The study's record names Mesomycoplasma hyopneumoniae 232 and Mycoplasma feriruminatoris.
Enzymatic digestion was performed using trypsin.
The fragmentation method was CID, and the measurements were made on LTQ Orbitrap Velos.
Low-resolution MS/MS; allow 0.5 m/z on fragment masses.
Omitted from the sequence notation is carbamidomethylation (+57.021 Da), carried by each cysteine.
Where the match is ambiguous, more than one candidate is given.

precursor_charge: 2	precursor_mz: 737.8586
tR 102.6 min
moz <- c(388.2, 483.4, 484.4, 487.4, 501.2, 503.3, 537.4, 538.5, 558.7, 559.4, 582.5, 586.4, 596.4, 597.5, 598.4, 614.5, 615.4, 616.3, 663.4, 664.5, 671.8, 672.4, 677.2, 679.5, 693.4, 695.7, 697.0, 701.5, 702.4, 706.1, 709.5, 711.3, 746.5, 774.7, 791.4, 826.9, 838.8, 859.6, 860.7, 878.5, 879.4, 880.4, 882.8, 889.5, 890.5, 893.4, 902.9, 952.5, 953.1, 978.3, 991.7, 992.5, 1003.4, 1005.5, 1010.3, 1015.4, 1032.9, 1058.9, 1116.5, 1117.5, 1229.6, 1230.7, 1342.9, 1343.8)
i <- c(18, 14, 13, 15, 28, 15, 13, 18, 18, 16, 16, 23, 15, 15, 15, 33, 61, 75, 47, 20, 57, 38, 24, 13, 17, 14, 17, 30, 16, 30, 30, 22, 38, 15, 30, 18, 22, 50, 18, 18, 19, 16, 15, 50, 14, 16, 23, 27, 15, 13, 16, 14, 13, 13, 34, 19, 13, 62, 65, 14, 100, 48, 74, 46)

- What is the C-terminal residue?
  Residue: asparagine (N).

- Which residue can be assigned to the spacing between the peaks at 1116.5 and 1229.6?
  Spacing 113.1 -> leucine or isoleucine (L/I), residue mass 113.1.

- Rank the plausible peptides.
  IDEEEICNLLLN
How sure: 0.99

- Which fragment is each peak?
  586.4 [y5] | 616.3 [b5] | 746.5 [y6] | 859.6 [y7] | 860.7 [y7 M+1] | 889.5 [b7] | 890.5 [b7 M+1] | 1003.4 [b8] | 1116.5 [b9] | 1117.5 [b9 M+1] | 1229.6 [b10] | 1230.7 [b10 M+1] | 1342.9 [b11] | 1343.8 [b11 M+1]